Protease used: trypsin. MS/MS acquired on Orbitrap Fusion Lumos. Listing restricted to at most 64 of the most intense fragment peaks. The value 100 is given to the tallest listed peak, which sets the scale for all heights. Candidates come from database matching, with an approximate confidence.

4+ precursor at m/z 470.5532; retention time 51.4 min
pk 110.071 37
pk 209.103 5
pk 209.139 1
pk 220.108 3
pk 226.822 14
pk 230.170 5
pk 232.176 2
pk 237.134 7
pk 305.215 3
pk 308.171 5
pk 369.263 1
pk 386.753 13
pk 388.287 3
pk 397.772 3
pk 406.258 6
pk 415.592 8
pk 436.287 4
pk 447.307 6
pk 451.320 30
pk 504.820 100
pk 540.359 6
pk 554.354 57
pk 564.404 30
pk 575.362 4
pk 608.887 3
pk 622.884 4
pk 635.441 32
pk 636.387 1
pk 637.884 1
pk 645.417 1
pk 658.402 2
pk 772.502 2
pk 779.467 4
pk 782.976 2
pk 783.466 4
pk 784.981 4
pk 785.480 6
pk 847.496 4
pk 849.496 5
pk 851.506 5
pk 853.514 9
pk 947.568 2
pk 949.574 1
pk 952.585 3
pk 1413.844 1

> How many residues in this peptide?
It has 9 residues.

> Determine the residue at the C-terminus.
That is lysine (K).

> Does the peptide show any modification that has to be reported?
Yes, this peptide has a TMTpro tag on the N-terminus, a TMTpro tag on K1 and a TMTpro tag on K9.

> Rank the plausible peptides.
(tmtpro)-K(tmtpro)GVDVHALK(tmtpro), 99%

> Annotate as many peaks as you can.
451.320 (y1 +K(tmtpro)), 564.404 (y2 +L), 635.441 (y3 +A), 772.502 (y4 +H), 386.753 (y4(2+)), 436.287 (y5(2+) +V), 369.263 (b1(2+) +(tmtpro)-K(tmtpro)), 397.772 (b2(2+) +G), 447.307 (b3(2+) +V), 504.820 (b4(2+) +D), 554.354 (b5(2+) +V), 622.884 (b6(2+) +H), 415.592 (b6(3+)), 658.402 (b7(2+) +A), 209.103 (internal HA), 209.139 (internal VH-28), 237.134 (internal VH), 308.171 (internal VHA), 110.071 (immonium H), 305.215 (whole tag)

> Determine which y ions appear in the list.
y1, y2, y3, y4 and y5.

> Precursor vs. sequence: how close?
The calculated value is m/z 470.5541, and the resulting error is -1.9 ppm.

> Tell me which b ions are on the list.
b1, b2, b3, b4, b5, b6 and b7.

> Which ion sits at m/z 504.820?
The signal at m/z 504.820 corresponds to b4(2+), namely the first 4 residues (KGVD), charge 2+.